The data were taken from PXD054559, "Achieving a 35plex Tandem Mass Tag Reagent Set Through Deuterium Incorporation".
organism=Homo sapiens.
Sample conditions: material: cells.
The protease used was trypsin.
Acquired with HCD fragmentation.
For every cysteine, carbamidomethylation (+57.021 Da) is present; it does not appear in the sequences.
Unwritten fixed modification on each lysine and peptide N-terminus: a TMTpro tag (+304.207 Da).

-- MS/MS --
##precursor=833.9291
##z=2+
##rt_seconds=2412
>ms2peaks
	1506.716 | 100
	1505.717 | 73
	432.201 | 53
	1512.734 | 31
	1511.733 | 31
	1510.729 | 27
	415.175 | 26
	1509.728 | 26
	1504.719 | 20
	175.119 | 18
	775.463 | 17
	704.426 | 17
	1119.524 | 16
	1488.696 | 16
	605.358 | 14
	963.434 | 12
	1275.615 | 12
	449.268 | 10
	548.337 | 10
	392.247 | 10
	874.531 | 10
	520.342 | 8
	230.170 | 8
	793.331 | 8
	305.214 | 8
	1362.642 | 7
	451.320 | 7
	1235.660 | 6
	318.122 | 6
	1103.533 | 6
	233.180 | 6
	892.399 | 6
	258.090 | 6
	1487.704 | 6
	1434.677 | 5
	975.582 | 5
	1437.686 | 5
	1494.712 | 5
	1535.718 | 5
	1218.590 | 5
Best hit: SGVGVAVTMEPCR
Est. probability: 99%
PTMs: only the fixed ones
Chemical formula: C63[13C]7H120N18[15N]2O22S2
Calculated mass: 1665.8503 Da
Bonds covered: 10 of 12
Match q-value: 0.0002
Species: Homo sapiens
Stretches of unproven order: M9-E10, P11-C12
Annotation: y1+ = 175.119; y3+ = 432.201; y6+ = 793.331; y7+ = 892.399; y8+ = 963.434; y10+ = 1119.524; y11+ = 1218.590; y12+ = 1275.615; b1+ = 392.247; b2+ = 449.268; b3+ = 548.337; b4+ = 605.358; b5+ = 704.426; b6+ = 775.463; b7+ = 874.531; b8+ = 975.582; b10+ = 1235.660; y2-NH3+ = 318.122; y3-NH3+ = 415.175; a3+ = 520.342; internal PC = 258.090; tag ion = 305.214